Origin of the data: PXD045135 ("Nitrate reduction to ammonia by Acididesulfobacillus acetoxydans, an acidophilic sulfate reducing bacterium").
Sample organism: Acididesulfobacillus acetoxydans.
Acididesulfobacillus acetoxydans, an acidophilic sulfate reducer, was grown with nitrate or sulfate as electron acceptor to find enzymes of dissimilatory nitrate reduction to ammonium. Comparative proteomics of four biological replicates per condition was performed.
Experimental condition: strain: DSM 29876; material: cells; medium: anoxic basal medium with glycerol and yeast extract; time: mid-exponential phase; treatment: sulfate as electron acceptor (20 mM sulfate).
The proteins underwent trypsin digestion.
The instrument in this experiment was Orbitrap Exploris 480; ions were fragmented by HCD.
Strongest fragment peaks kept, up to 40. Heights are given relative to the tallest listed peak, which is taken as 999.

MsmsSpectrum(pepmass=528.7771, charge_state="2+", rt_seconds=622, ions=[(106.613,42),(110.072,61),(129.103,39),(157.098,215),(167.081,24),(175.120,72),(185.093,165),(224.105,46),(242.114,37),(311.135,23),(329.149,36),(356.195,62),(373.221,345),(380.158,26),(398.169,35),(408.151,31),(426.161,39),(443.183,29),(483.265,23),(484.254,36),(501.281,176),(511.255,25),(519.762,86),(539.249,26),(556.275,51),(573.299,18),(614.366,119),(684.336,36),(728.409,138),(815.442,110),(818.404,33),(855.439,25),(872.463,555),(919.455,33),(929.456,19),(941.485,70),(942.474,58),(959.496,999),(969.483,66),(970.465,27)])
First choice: PSGSNLQPTR, almost certain, 99%
Modified residues: none
Calculated mass: 1055.5360 Da
Cleavages seen: 8 of 9
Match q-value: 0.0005
Observed mass: 1055.540 Da
Marked peaks: {"a2": 157.098, "b2-H2O": 167.081, "y1": 175.120, "b2": 185.093, "b3-H2O": 224.105, "b3": 242.114, "b4-H2O": 311.135, "b4": 329.149, "y3-NH3": 356.195, "y3": 373.221, "b5-NH3": 426.161, "y4-H2O": 483.265, "y4-NH3": 484.254, "y4": 501.281, "b6-NH3": 539.249, "b6": 556.275, "y5": 614.366, "b7": 684.336, "y6": 728.409, "y7": 815.442, "y8-NH3": 855.439, "y8": 872.463, "y9-H2O": 941.485, "y9-NH3": 942.474, "y9": 959.496}